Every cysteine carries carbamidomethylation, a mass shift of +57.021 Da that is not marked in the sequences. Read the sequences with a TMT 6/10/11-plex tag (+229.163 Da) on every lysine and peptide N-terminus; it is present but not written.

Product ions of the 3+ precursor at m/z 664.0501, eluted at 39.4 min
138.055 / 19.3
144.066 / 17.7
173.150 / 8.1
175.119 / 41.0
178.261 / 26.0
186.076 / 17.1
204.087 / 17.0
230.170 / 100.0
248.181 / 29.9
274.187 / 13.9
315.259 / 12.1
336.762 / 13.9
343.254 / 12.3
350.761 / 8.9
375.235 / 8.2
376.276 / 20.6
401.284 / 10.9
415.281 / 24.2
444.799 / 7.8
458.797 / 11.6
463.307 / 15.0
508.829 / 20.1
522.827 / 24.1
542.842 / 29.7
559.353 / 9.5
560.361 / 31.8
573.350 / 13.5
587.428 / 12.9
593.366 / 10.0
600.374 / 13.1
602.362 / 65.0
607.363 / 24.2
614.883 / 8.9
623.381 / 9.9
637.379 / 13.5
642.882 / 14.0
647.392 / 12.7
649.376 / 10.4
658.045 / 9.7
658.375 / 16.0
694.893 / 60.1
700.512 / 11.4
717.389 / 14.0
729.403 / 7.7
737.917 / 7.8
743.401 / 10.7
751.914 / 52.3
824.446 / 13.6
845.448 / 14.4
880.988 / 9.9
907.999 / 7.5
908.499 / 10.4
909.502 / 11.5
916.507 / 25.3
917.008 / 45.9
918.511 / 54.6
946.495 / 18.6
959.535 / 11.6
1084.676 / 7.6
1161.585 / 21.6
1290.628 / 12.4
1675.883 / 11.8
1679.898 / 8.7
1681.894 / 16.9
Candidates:
#1 LKESQTQDNITVR (99%)
PTMs: only the fixed ones | Mass error: +1.2 ppm | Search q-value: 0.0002 | Precursor neutral mass: 1989.128 Da | Residues whose order the peaks leave open: none
Peak assignments: {"175.119": "y(1)", "230.170": "cleaved tag", "274.187": "y(2)", "315.259": "a(1)", "343.254": "b(1)", "350.761": "b(2)++", "375.235": "y(3)", "415.281": "b(3)++", "458.797": "b(4)++", "522.827": "b(5)++", "573.350": "b(6)++", "602.362": "y(5)", "637.379": "b(7)++", "658.045": "precursor-H2O+++", "658.375": "precursor-NH3+++", "694.893": "b(8)++", "700.512": "b(2)", "717.389": "y(6)", "743.401": "b(9)-NH3++", "751.914": "b(9)++", "824.446": "y(12)++", "845.448": "y(7)", "946.495": "y(8)", "1161.585": "y(10)", "1290.628": "y(11)"}

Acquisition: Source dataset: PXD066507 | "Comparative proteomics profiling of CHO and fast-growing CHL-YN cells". Organism: Cricetulus griseus. Sample details: tmt channels: CHO-K1-IgG cells, CHL-YN-IgG cells, lung tissue (triplicates); fraction: 12. The sample was digested using trypsin. Spectra from Orbitrap Fusion Lumos, fragmentation method HCD.